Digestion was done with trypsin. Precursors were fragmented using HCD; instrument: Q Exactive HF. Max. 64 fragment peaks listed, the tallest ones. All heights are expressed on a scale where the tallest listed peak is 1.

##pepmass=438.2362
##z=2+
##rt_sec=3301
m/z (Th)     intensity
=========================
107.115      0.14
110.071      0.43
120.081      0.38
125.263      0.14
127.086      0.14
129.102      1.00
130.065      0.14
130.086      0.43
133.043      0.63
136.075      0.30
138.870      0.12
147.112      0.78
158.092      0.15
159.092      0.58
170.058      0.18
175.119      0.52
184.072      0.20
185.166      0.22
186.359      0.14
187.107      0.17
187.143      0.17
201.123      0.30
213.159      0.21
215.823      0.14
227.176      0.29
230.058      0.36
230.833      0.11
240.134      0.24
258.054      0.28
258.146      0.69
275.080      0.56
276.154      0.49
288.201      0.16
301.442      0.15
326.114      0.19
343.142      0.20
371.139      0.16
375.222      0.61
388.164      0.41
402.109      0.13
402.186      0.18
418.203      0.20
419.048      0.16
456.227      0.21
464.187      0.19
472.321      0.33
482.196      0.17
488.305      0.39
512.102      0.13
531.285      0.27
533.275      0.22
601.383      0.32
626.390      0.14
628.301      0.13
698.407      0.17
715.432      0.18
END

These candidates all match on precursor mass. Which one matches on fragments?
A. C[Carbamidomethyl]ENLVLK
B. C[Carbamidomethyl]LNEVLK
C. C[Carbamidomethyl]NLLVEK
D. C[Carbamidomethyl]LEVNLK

C: C[Carbamidomethyl]NLLVEK.

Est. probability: 99%
What each peak is:
y1: 147.112
y2: 276.154
y3: 375.222
y4: 488.305
y5: 601.383
y6: 715.432
b2: 275.080
b3: 388.164
y1-H2O: 129.102
y1-NH3: 130.086
y2-H2O: 258.146
y6-NH3: 698.407
b2-NH3: 258.054
b3-NH3: 371.139
a1: 133.043